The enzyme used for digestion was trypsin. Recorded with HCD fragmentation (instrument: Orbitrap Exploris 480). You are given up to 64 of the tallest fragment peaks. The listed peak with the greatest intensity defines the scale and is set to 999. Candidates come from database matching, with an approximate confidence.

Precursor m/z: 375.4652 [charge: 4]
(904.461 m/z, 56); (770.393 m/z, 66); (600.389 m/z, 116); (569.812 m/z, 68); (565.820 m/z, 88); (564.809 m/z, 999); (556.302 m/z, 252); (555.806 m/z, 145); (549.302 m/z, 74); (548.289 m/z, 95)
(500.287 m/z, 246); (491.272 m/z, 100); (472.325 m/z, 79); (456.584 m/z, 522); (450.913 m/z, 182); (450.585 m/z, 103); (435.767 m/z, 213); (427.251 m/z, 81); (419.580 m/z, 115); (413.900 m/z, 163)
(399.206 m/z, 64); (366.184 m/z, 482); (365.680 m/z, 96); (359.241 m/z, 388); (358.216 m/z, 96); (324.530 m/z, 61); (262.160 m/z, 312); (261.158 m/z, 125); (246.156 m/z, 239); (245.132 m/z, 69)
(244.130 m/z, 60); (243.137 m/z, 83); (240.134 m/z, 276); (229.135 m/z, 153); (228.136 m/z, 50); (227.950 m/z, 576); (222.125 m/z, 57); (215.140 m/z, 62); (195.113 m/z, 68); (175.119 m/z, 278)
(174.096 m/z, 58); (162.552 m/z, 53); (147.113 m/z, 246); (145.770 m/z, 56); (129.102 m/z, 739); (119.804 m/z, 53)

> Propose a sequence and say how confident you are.
1. LEKEENRQILAR (confident)

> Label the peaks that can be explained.
m/z 175.119: y1
m/z 215.140: a2
m/z 243.137: b2
m/z 246.156: y2
m/z 359.241: y3
m/z 419.580: y10+++
m/z 427.251: y7-NH3++
m/z 435.767: y7++
m/z 472.325: y4
m/z 500.287: y8++
m/z 555.806: y9-H2O++
m/z 556.302: y9-NH3++
m/z 564.809: y9++
m/z 600.389: y5